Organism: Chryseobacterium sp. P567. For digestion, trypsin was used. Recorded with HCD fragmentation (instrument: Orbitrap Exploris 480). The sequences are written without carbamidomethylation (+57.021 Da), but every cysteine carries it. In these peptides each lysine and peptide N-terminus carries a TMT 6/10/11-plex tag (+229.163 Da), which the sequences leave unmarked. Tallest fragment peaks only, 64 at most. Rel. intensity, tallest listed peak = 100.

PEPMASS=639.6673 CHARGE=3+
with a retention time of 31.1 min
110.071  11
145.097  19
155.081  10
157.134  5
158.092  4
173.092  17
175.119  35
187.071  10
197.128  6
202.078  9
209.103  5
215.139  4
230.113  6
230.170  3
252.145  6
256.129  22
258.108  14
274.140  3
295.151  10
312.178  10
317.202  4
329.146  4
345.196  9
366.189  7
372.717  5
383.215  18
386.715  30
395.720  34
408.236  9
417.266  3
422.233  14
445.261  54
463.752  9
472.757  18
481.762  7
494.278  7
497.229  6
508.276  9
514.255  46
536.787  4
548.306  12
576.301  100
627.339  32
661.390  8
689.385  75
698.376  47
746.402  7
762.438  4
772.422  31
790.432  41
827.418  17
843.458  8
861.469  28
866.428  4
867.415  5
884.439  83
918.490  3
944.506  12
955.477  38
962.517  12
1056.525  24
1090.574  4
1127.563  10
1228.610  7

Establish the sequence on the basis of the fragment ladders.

The precursor appears at m/z 639.6673 with charge 3+; its neutral mass is 1915.980 Da.

y ions in order from the C-terminus, measured from water plus a proton (19.018):
y1 175.119: +156.101 = R
y2 312.178: +137.059 = H
y3 383.215: +71.037 = A
y4 514.255: +131.040 = M
y5 627.339: +113.084 = L/I
y6 698.376: +71.037 = A
y7 827.418: +129.042 = E
y8 884.439: +57.021 = G
y9 955.477: +71.038 = A
y10 1056.525: +101.048 = T
y11 1127.563: +71.038 = A
y12 1228.610: +101.047 = T
Final y -> MH+: 688.38 = a gap, not read here

The b ions, taken from the N-terminus, build up from a proton (1.007):
b1 317.202: +316.195 = S with the terminal +229.16
b2 445.261: +128.059 = Q
b3 576.301: +131.040 = M
b4 689.385: +113.084 = L/I
b5 790.432: +101.047 = T
b6 861.469: +71.037 = A
b7 962.517: +101.048 = T
b? 1090.574: +128.057 = perhaps Q, or A + G (order unknown)

Spectrum assigned to SQMLTATAGEAIMAHR (calc. 1915.981 Da). The steps do not tell L from I, so the letters chosen there are not shown by the ladders.

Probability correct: 99%
Peaks accounted for: 175.119 (y1), 312.178 (y2), 383.215 (y3), 514.255 (y4), 627.339 (y5), 698.376 (y6), 827.418 (y7), 884.439 (y8), 955.477 (y9), 1056.525 (y10), 1127.563 (y11), 1228.610 (y12), 317.202 (b1), 445.261 (b2), 576.301 (b3), 689.385 (b4), 790.432 (b5), 861.469 (b6), 962.517 (b7), 1090.574 (b9), 158.092 (y1-NH3), 295.151 (y2-NH3), 366.189 (y3-NH3), 497.229 (y4-NH3), 866.428 (y8-H2O), 867.415 (y8-NH3), 772.422 (b5-H2O), 843.458 (b6-H2O), 944.506 (b7-H2O), 417.266 (a2), 548.306 (a3), 661.390 (a4), 762.438 (a5), 145.097 (int TA-CO), 155.081 (int TA-H2O), 173.092 (int TA), 187.071 (int GE), 197.128 (int LT-H2O), 209.103 (int AH), 215.139 (int LT), 230.113 (int TAG), 256.129 (int TAT-H2O), 258.108 (int AGE), 274.140 (int TAT), 329.146 (int AGEA), 110.071 (Imm-H), 230.170 (intact tag)